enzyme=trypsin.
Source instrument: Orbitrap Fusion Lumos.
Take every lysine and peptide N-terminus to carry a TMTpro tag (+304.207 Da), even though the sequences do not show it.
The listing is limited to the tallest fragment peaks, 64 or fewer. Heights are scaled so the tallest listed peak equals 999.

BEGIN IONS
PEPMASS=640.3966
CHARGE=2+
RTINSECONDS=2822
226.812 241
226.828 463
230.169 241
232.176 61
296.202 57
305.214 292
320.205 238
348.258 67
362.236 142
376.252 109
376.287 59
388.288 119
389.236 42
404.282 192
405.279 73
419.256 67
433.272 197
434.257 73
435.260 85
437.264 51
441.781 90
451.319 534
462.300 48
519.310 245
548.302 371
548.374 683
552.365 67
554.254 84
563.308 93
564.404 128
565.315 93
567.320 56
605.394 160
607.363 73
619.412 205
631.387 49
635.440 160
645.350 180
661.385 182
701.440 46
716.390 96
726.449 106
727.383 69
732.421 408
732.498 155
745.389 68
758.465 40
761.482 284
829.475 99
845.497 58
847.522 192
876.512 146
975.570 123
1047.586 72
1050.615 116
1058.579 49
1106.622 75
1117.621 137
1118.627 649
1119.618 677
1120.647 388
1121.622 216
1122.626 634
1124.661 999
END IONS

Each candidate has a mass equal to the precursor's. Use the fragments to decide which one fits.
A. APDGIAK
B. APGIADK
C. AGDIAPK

Pick C, AGDIAPK. In terms of matched b and y ions, the counts are 5 for A, 3 for B and 11 for C.

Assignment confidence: 0.99
Identified fragments:
451.319: y(1)+
548.374: y(2)+
619.412: y(3)+
732.498: y(4)+
847.522: y(5)+
376.252: b(1)+
433.272: b(2)+
548.302: b(3)+
661.385: b(4)+
732.421: b(5)+
829.475: b(6)+
348.258: a(1)+
405.279: a(2)+
631.387: p-H2O++
305.214: tag ion